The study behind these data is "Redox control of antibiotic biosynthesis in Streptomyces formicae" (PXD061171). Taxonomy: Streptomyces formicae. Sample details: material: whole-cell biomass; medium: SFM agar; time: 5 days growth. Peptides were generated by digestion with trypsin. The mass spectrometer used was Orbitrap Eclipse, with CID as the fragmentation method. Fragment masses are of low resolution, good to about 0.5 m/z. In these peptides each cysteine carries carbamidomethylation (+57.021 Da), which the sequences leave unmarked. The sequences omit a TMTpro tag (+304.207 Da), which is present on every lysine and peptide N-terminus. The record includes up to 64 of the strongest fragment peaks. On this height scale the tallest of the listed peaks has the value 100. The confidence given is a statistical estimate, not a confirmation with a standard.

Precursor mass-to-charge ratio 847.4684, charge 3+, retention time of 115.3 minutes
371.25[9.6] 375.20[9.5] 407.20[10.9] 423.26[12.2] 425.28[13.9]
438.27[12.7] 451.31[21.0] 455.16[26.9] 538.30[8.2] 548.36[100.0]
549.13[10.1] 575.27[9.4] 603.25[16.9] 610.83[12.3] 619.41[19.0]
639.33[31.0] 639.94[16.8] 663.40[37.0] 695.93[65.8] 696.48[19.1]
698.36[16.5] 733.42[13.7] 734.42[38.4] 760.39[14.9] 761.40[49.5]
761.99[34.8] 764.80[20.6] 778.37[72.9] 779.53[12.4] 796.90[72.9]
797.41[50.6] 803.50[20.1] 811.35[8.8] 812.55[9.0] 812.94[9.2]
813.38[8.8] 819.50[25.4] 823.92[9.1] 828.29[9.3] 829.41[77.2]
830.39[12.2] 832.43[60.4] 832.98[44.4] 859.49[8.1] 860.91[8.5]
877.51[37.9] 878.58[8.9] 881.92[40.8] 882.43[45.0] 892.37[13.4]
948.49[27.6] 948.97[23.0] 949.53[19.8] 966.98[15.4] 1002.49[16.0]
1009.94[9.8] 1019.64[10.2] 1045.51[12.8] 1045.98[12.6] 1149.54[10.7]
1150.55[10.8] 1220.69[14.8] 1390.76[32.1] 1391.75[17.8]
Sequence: LLDAFGDLAGIMAAVDDPK 0.99
Modifications: only the fixed ones
Formula: C102[13C]14H188N22[15N]4O34S
Calculated mass: 2539.3853 Da
Matched intensity: 52%
Protein: 5'-3' exonuclease (KY5_1422, A0A291Q3U6)
Position in protein: 211-229
Species: Streptomyces formicae
Residues the ladder does not order: L1-L8
Interpreted peaks:
| m/z | ion |
|---|---|
| 451.31 | y1 |
| 548.36 | y2 |
| 610.83 | b9(2+) |
| 639.33 | b10(2+) |
| 663.40 | y3 |
| 695.93 | b11(2+) |
| 696.48 | y11(2+) |
| 760.39 | y4-H2O |
| 761.40 | b12(2+) |
| 778.37 | y4 |
| 779.53 | y4 iso1 |
| 796.90 | b13(2+) |
| 832.43 | b14(2+) |
| 859.49 | y5-H2O |
| 877.51 | y5 |
| 878.58 | y5 iso1 |
| 882.43 | b15(2+) |
| 948.49 | y6 |
| 1002.49 | y7-NH3 |
| 1019.64 | y7 |
| 1045.51 | b18(2+) |
| 1149.54 | b8 |
| 1150.55 | y8 |
| 1220.69 | b9 |
| 1390.76 | b11 |